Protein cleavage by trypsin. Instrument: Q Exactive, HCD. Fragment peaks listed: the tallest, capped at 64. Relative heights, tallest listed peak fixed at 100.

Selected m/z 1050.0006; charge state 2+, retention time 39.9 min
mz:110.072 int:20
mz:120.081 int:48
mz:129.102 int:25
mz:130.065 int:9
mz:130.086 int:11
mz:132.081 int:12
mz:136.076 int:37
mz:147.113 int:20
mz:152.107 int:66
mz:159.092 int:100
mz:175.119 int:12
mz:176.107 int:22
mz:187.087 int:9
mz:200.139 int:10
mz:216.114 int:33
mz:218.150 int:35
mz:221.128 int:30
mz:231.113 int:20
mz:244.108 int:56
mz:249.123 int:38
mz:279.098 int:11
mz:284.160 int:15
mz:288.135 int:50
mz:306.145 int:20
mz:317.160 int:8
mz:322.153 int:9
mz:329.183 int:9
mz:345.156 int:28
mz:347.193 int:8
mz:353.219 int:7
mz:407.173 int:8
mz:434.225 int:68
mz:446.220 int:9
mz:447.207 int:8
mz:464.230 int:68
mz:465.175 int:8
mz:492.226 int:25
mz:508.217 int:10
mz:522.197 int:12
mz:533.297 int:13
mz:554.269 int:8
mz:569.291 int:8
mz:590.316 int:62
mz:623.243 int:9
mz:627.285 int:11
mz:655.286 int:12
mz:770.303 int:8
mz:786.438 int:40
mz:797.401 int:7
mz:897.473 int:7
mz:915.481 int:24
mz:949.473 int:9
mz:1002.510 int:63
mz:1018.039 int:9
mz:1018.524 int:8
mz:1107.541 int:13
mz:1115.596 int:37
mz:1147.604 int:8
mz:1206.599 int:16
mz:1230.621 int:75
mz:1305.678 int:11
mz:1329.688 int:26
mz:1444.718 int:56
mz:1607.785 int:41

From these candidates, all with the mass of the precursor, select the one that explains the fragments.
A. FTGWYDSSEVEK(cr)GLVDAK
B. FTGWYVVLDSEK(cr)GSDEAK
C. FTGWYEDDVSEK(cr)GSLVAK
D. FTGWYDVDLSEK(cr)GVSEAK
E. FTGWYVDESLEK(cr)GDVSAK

D = FTGWYDVDLSEK(cr)GVSEAK.

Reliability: near certain, 99%
Identified fragments: imm(F) = 120.081; y1-H2O = 129.102; y1-NH3 = 130.086; imm(Y) = 136.076; y1 = 147.113; imm(W) = 159.092; y2-H2O = 200.139; internal GW-CO = 216.114; y2 = 218.150; a2 = 221.128; b2-H2O = 231.113; internal GW = 244.108; b2 = 249.123; internal YD = 279.098; b3-H2O = 288.135; b3 = 306.145; y3-H2O = 329.183; internal TGW = 345.156; y3 = 347.193; internal K(cr)GV = 353.219; internal GWY = 407.173; y4 = 434.225; a4 = 464.230; internal WYD = 465.175; b4 = 492.226; internal TGWY = 508.217; internal GWYD = 522.197; y5 = 533.297; y6 = 590.316; b5 = 655.286; y7 = 786.438; y8-H2O = 897.473; y8 = 915.481; y9 = 1002.510; y10 = 1115.596; y11 = 1230.621; y12 = 1329.688; y13 = 1444.718; y14 = 1607.785